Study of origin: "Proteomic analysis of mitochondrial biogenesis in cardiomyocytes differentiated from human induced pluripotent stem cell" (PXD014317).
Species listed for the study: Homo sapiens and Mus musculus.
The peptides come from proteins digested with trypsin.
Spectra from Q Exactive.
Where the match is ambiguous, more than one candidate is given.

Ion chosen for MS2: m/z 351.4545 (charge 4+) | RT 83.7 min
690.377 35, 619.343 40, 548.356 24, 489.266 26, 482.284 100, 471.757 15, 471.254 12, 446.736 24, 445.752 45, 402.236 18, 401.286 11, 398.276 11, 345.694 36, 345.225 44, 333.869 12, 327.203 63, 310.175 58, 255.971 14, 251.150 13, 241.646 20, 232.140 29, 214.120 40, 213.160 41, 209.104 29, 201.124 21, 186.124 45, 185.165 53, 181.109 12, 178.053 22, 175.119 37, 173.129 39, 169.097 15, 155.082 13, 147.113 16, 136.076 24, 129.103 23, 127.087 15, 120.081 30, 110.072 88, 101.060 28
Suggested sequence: IVNVSSLAHHLGR (0.99)
Modified residues: none; Chemical formula: C61H103N21O17; Precursor mass error: +3.4 ppm; Share of listed intensity explained: 75%; Cleavages seen: 11 of 12; From protein: Retinol dehydrogenase 11 (RDH11, Q8TC12); Position in protein: 172-184; Taxon: Homo sapiens; Neutral mass: 1401.789 Da; Stretches of unproven order: I1-V2
Assigned peaks:
ion	m/z
imm H	110.072
internal-SL-CO	173.129
y1	175.119
internal-AH-CO	181.109
a2	185.165
internal-VN-CO	186.124
internal-SL	201.124
internal-AH	209.104
b2	213.160
internal-VN	214.120
y2	232.140
y4^2	241.646
internal-HL	251.150
y5^2	310.175
b3	327.203
y3	345.225
y6^2	345.694
y7^2	402.236
y8^2	445.752
y4	482.284
y9^2	489.266
y5	619.343
y6	690.377